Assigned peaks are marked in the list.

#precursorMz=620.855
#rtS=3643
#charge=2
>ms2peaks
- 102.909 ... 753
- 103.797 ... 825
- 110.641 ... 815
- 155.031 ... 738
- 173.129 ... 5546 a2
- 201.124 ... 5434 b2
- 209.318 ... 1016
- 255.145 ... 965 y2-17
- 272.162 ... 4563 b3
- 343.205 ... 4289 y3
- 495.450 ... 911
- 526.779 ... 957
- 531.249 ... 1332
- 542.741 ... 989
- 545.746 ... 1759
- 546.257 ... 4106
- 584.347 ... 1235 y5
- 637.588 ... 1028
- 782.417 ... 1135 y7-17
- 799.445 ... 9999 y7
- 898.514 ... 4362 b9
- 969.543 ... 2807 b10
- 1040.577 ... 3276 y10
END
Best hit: SLAAVSQQLAPR
Confidence in the match: very strong, 99%
Modifications: none
Molecular formula: C53H93N17O17
Monoisotopic mass: 1239.6935 Da
Share of listed intensity explained: 74%
Organism: Homo sapiens

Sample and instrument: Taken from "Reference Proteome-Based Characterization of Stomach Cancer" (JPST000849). Biological source: Homo sapiens. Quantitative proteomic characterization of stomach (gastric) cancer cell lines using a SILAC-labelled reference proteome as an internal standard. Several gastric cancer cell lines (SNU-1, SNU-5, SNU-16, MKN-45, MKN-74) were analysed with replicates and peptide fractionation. Sample conditions: strain: MKN-74; material: cells; health: stomach cancer; fraction: fraction 7. The protein sample was treated with trypsin for digestion. Mass spectrometer Q Exactive, fragmentation HCD.